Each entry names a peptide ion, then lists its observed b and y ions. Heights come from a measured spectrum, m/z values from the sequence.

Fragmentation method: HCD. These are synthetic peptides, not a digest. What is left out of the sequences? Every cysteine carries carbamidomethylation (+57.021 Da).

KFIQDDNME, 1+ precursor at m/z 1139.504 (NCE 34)
148.060 = 8 y1, 276.171 = 42 b2,
279.101 = 24 y2, 389.255 = 82 b3,
393.144 = 8 y3, 517.313 = 37 b4,
632.340 = 94 b5, 747.367 = 100 b6,
751.256 = 23 y6, 861.410 = 46 b7,
864.340 = 19 y7, 992.451 = 46 b8

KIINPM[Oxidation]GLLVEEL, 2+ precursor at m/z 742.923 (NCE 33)
132.102 = 97 y1, 242.186 = 8 b2,
261.145 = 29 y2, 355.270 = 30 b3,
357.204 = 7 b6^2, 385.715 = 28 b7^2,
390.187 = 15 y3, 442.257 = 42 b8^2,
469.313 = 19 b4, 489.255 = 4 y4,
498.799 = 32 b9^2, 548.333 = 8 b10^2,
566.366 = 2 b5, 602.340 = 3 y5,
612.855 = 4 b11^2, 677.376 = 6 b12^2,
713.401 = 10 b6, 770.423 = 34 b7,
883.507 = 81 b8, 996.591 = 100 b9,
1016.533 = 9 y9, 1095.659 = 37 b10,
1224.702 = 20 b11, 1353.745 = 3 b12

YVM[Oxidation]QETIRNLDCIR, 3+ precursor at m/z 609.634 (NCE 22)
175.119 = 1 y1, 263.139 = 19 b2,
410.174 = 8 b3, 448.234 = 3 y3,
473.748 = 3 y7^2, 519.258 = 2 b8^2,
530.290 = 3 y8^2, 538.233 = 1 b4,
563.261 = 4 y4, 576.279 = 2 b9^2,
580.814 = 8 y9^2, 632.821 = 2 b10^2,
645.335 = 9 y10^2, 667.276 = 1 b5,
676.345 = 1 y5, 690.335 = 1 b11^2,
709.364 = 28 y11^2, 770.350 = 1 b12^2,
782.882 = 100 y12^2, 790.388 = 1 y6,
832.416 = 9 y13^2, 1151.551 = 1 b9

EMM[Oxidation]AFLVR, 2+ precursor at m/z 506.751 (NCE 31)
175.119 = 28 y1, 261.090 = 4 b2,
274.187 = 27 y2, 376.710 = 8 y6^2,
387.271 = 64 y3, 408.126 = 3 b3,
442.230 = 3 y7^2, 534.340 = 68 y4,
605.377 = 100 y5, 752.412 = 30 y6,
883.453 = 1 y7

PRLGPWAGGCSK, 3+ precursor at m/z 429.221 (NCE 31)
147.113 = 5 y1, 212.637 = 8 b4^2,
234.145 = 19 y2, 254.161 = 11 b2,
254.613 = 1 y5^2, 261.163 = 14 b5^2,
290.131 = 2 y6^2, 354.203 = 19 b6^2,
367.245 = 2 b3, 389.722 = 14 b7^2,
394.175 = 10 y3, 418.232 = 2 b8^2,
424.267 = 75 b4, 431.697 = 1 y8^2,
451.197 = 18 y4, 508.218 = 100 y5,
521.319 = 8 b5, 579.255 = 75 y6,
594.801 = 2 y11^2, 707.399 = 25 b6,
765.335 = 11 y7, 778.436 = 1 b7

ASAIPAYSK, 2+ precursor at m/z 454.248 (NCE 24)
147.113 = 1 y1, 159.076 = 11 b2,
230.114 = 12 b3, 234.145 = 2 y2,
283.153 = 6 y5^2, 339.695 = 2 y6^2,
343.198 = 10 b4, 375.213 = 1 y7^2,
397.208 = 2 y3, 418.729 = 2 y8^2,
440.250 = 1 b5, 468.245 = 1 y4,
511.287 = 1 b6, 565.298 = 100 y5,
674.351 = 1 b7, 678.382 = 12 y6,
749.419 = 24 y7, 761.383 = 1 b8,
836.451 = 4 y8

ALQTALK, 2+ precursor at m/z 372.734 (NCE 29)
147.113 = 44 y1, 185.128 = 39 b2,
260.197 = 25 y2, 313.187 = 4 b3,
331.234 = 25 y3, 337.216 = 9 y6^2,
432.282 = 41 y4, 560.340 = 100 y5,
673.424 = 22 y6